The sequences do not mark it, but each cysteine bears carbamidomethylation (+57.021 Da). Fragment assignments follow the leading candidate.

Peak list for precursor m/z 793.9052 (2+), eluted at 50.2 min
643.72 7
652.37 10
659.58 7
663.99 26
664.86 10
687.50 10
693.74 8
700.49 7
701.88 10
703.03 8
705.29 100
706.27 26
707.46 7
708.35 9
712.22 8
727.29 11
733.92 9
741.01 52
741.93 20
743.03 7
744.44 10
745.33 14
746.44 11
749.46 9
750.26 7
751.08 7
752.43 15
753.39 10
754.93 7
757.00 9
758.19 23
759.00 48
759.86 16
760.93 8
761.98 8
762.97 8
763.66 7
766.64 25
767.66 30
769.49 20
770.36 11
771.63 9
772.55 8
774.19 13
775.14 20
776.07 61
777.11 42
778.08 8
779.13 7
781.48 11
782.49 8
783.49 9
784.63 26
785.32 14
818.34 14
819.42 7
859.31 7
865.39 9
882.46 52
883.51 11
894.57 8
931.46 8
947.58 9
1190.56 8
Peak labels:
705.29	y7
882.46	b8
706.27	y7 isotope
769.49	b7
752.43	b7-NH3
818.34	y8
883.51	b8 isotope
770.36	b7 isotope
652.37	y12 2+
701.88	y13 2+
753.39	b7-NH3 isotope
947.58	y9
865.39	b8-NH3
1190.56	y11
819.42	y8 isotope
Interpretation: AIVLDQELPSSSDGR (confidence 99%)
Modifications: none; Formula: C66H111N19O26; Monoisotopic mass: 1585.7948 Da; Mass error: +0.7 ppm; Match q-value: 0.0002; Precursor neutral mass: 1585.796 Da

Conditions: Enzyme used for proteolysis: trypsin. The method of fragmentation was CID. Low-resolution MS/MS; allow 0.5 m/z on fragment masses.